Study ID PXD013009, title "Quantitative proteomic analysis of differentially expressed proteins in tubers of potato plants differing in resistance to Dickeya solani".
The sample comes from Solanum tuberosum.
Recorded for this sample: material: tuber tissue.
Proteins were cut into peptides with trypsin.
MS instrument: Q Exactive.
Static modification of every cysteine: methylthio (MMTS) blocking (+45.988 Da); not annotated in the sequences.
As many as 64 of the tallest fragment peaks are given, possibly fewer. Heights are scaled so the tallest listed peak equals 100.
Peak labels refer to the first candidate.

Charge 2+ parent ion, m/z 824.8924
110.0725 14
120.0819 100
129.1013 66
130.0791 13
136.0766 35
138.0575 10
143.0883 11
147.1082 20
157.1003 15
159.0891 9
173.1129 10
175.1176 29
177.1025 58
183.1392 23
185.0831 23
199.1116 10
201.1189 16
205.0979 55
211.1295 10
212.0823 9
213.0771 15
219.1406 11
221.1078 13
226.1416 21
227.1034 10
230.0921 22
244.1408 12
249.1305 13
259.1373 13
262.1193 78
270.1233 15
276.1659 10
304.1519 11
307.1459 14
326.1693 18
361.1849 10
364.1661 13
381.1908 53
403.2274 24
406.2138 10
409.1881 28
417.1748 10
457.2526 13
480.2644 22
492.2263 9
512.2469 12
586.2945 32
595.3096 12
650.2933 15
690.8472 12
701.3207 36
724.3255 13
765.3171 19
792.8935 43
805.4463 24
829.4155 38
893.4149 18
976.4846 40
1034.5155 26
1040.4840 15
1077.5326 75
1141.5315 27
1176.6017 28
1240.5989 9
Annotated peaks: y1 at 175.1176; y5 at 650.2933; y6 at 765.3171; y7 at 893.4149; y8 at 1040.4840; y9 at 1141.5315; y10 at 1240.5989; b2 at 205.0979; b3 at 262.1193; b4 at 409.1881; y4-CH4SO at 457.2526; y5-CH4SO at 586.2945; y6-CH4SO at 701.3207; y7-CH4SO at 829.4155; y8-CH4SO at 976.4846; y9-CH4SO at 1077.5326; y10-CH4SO at 1176.6017; a2 at 177.1025; a4 at 381.1908; prec-CH4SO++ at 792.8935; imm. F at 120.0819
Likeliest peptide: GFGFVTFKDEQAM(ox)R (prob. 0.99)
Calculated mass: 1647.7715 Da
Share of listed intensity explained: 54%
Cleavages seen: 9 of 13